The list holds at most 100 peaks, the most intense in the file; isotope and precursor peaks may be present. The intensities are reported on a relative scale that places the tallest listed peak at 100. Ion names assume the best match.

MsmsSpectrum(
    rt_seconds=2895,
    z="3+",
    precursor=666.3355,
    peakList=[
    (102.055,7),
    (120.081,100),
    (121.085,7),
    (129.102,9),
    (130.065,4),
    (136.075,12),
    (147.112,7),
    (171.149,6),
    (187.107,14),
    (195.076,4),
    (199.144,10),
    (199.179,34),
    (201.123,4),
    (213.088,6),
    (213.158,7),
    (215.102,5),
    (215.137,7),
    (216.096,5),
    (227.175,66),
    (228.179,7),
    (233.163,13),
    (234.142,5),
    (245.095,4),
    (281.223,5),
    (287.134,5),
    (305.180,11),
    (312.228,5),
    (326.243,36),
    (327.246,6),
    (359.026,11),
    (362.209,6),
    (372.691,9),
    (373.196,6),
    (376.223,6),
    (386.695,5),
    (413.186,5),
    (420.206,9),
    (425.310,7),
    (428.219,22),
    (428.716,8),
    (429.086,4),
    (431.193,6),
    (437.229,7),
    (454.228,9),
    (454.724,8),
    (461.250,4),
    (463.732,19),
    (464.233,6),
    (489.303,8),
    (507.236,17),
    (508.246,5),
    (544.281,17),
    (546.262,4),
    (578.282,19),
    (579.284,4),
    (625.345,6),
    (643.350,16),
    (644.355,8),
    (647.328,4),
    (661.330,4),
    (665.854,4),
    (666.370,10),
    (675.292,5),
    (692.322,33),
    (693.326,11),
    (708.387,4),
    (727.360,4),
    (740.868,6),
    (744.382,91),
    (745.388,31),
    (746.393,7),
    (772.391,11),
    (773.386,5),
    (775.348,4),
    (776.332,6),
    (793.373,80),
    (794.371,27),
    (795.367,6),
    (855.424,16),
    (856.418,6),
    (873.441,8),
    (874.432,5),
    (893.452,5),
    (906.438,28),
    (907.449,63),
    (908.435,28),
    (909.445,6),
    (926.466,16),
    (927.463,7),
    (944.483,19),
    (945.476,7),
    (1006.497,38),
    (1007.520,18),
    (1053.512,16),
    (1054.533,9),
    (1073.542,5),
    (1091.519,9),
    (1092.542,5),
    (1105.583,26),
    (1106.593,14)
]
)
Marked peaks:
| m/z | ion |
|---|---|
| 147.112 | y1 |
| 234.142 | y2 |
| 305.180 | y3 |
| 420.206 | y4 |
| 507.236 | y5 |
| 578.282 | y6 |
| 692.322 | y7 |
| 793.373 | y8 |
| 906.438 | y9 |
| 1053.512 | y10 |
| 727.360 | y14++ |
| 245.095 | b2 |
| 431.193 | b4 |
| 544.281 | b5 |
| 643.350 | b6 |
| 772.391 | b7 |
| 873.441 | b8 |
| 944.483 | b9 |
| 129.102 | y1-H2O |
| 675.292 | y7-NH3 |
| 775.348 | y8-H2O |
| 776.332 | y8-NH3 |
| 413.186 | b4-H2O |
| 625.345 | b6-H2O |
| 708.387 | b7-CH4SO |
| 855.424 | b8-H2O |
| 926.466 | b9-H2O |
| 1073.542 | b10-H2O |
| 287.134 | int(TNA) |
| 312.228 | int(VLV) |
| 362.209 | int(FIT) |
| 102.055 | imm E |
| 120.081 | imm F |
| 121.085 | imm F iso1 |
| 579.284 | y6 iso1 |
| 644.355 | b6 iso1 |
| 693.326 | y7 iso1 |
| 794.371 | y8 iso1 |
| 927.463 | b9-H2O iso1 |
Proposed sequence: M(ox)PSVLVETAFITNASDASK
ID confidence: almost certain
Calculated monoisotopic mass: 1995.9823 Da
Mass error: +1.2 ppm
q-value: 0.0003
Protein match: N-acetylmuramoyl-L-alanine amidase LytC (lytC, Q02114)
Measured neutral mass: 1995.985 Da

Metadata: The biological material was derived from Bacillus subtilis. The study compares the proteome of Bacillus subtilis grown in two biofilm modes, pellicle biofilm and swarming, and the bacterial response to cerium oxide and SiO2 nanoparticles at high and low concentrations in each mode. Shotgun proteomics was used to find differences linked to growth mode, such as sporulation, and to nanoparticle exposure, such as iron homeostasis. Sample conditions: strain: NCIB3610. Digestion of the proteins employed trypsin. The spectra were recorded on Q Exactive.